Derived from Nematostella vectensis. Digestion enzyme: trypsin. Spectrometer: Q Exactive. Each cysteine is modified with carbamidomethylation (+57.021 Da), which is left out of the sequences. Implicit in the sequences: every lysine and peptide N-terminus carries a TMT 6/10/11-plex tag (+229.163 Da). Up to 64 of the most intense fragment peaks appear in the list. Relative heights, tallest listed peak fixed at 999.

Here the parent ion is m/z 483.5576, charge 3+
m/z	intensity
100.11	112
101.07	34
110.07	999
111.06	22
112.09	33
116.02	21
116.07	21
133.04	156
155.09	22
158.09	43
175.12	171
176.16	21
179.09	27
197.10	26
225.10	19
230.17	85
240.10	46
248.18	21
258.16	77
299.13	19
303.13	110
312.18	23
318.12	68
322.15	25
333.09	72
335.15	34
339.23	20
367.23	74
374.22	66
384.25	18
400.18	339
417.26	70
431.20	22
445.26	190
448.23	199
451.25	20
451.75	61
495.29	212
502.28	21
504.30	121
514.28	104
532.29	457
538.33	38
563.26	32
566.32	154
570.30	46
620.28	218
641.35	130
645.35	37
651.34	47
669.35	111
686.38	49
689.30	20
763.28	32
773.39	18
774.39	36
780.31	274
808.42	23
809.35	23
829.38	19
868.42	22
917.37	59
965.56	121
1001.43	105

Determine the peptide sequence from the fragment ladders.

The precursor sits at m/z 483.5576 with charge 3+, so the neutral mass is 1447.651 Da.

y ladder from the C-terminus, baseline water + proton = 19.018:
y1 175.12: +156.10 = R
y2 335.15: +160.03 = C(+57.02)
y3 448.23: +113.08 = L/I
y4 563.26: +115.03 = D
y5 620.28: +57.02 = G
y6 780.31: +160.03 = C(+57.02)
y7 917.37: +137.06 = H
Taking the last y ion from MH+ leaves 531.29 = residues left unassigned

b series, read from the N-terminus, starting from a proton (1.007):
b2 374.22: +373.21 = a gap (could be G + S, after taking off the terminal +229.16, in either order)
b3 445.26: +71.04 = A
b4 532.29: +87.03 = S
b5 669.35: +137.06 = H
b6 829.38: +160.03 = C(+57.02)
b8 1001.43: +172.05 = a gap (could be D + G, in either order)
MH+ minus water minus the last b ion: 429.22 = residues left unassigned

These singly charged ions give only part of the sequence: <373.21>ASHCGDLCR. L is written for L/I.

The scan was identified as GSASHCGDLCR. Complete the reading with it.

Gap 373.21 -> [TMT6plex]-GS (373.216)
Whole peptide: calculated 1447.650 Da, measured 1447.651.

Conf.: 0.99
Labelled peaks: 175.12 [y1]; 335.15 [y2]; 448.23 [y3]; 563.26 [y4]; 620.28 [y5]; 780.31 [y6]; 917.37 [y7]; 374.22 [b2]; 445.26 [b3]; 532.29 [b4]; 669.35 [b5]; 829.38 [b6]; 1001.43 [b8]; 158.09 [y1-NH3]; 318.12 [y2-NH3]; 431.20 [y3-NH3]; 763.28 [y6-NH3]; 514.28 [b4-H2O]; 651.34 [b5-H2O]; 417.26 [a3]; 504.30 [a4]; 641.35 [a5]; 197.10 [internal SH-CO]; 225.10 [internal SH]; 333.09 [internal CGD]; 110.07 [immonium H]; 112.09 [immonium R-NH3]; 133.04 [immonium C(cam)]; 230.17 [tag ion]